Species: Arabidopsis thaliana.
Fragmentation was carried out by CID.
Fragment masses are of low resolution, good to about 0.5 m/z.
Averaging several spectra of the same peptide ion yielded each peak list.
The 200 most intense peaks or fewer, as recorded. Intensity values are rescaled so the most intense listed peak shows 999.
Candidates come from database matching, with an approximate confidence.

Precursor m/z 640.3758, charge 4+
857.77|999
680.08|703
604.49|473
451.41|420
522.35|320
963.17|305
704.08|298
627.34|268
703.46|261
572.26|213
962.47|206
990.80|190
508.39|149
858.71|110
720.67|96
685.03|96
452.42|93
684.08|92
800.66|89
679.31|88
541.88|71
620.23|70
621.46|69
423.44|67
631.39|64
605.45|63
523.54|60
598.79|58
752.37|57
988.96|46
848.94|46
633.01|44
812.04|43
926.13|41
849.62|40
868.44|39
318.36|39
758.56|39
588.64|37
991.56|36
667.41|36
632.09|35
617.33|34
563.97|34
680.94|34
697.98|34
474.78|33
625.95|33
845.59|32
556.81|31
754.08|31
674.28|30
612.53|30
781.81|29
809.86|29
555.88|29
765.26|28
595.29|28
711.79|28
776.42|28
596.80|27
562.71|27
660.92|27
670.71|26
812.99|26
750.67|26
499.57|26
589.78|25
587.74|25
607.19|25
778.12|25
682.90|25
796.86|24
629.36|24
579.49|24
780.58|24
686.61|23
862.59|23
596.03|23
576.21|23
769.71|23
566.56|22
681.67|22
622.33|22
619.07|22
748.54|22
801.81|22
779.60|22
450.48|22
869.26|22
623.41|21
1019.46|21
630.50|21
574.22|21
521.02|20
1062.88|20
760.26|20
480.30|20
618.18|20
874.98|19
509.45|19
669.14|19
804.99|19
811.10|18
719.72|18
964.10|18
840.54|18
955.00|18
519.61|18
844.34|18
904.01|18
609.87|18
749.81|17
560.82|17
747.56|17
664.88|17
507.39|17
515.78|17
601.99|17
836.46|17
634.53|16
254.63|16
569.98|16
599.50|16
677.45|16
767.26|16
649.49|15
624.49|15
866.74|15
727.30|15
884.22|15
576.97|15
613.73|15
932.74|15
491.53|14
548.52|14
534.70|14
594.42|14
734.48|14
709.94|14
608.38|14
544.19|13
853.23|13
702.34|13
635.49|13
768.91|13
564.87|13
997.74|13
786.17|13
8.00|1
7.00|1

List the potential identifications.
(itraq8)-MK(itraq8)ELESIC(cam)NPIIAK(itraq8)
Chance of being right: 99%

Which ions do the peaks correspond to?
y1 451.41; y1 13C 452.42; y2 522.35; y2 13C 523.54; b7++ 720.67; y4 748.54; b8++ 800.66; y5 845.59; b9++ 857.77; b2 868.44; b2 13C 869.26; b11++ 962.47

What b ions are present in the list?
b2, b7, b8, b9 and b11.

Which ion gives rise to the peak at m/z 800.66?
The signal at m/z 800.66 is annotated b8++: the first 8 residues (MKELESIC), charge 2+.

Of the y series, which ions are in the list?
y1, y2, y4 and y5.

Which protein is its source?
Heat shock 70 kDa protein 3 (HSP70-3, O65719), residues 602 to 615; it is shared, with other genes numbering 1.